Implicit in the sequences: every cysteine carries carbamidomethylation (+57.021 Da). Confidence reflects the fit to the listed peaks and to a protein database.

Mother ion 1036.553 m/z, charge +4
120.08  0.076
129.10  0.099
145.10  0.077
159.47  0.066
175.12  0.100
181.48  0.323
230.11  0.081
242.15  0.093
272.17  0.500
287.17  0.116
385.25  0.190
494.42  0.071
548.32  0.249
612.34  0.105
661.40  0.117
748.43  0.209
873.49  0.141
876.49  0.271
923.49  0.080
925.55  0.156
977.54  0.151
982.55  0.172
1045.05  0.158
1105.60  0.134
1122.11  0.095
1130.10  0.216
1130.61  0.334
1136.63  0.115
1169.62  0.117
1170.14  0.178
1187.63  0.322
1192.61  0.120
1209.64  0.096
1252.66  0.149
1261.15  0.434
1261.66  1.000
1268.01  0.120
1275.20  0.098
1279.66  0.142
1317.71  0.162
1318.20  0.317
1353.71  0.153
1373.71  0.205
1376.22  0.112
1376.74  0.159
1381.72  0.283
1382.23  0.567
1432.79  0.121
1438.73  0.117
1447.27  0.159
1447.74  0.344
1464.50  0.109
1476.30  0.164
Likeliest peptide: TGKPLSVELGPGIMGAIFDGIQ[+0.9840]RPLSDISSQTQSIYIPR
Probability: 0.35
Runners-up: TGKPLSVELGPGIMGAIFDGIQRPLSDISSQTQSIYIPR as its M+1 isotope 0.35; other 0.30
Neutral mass: 4142.183 Da
What each peak is, taking the likeliest candidate: y22^2+ at 1261.66 | y25^2+ at 1382.23 | y2 at 272.17 | y26^2+ at 1447.74 | y20^2+ at 1130.61 | y23^2+ at 1318.20 | y7 at 876.49 | y4 at 548.32 | y6 at 748.43 | y25-NH3^2+ at 1373.71 | y3 at 385.25 | b23^2+ at 1170.14 | b10 at 982.55 | b29^2+ at 1476.30 | b9 at 925.55 | y24^2+ at 1353.71 | y8 at 977.54 | y22-H2O^2+ at 1252.66 | y11 at 1279.66 | y9 at 1105.60 | b28^2+ at 1432.79 | y10 at 1192.61 | y5 at 661.40 | y26-H2O^2+ at 1438.73 | b3 at 287.17 | b12 at 1136.63 | b27^2+ at 1376.22 | y1 at 175.12 | b25^2+ at 1275.20 | b24-H2O^2+ at 1209.64 | int GAI at 242.15 | int QT at 230.11 | immonium F at 120.08

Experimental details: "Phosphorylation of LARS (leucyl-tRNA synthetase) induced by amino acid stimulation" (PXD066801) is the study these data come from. This one is from Homo sapiens. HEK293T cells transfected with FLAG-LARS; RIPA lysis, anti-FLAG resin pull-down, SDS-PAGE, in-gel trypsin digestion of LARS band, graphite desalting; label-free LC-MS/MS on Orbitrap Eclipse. The sample: strain: HEK293T; material: cells; genotype: overexpression of FLAG-tagged LARS; extract: anti-FLAG affinity purification, in-gel digest of LARS band. Proteins were proteolysed with trypsin. MS used: Orbitrap Eclipse.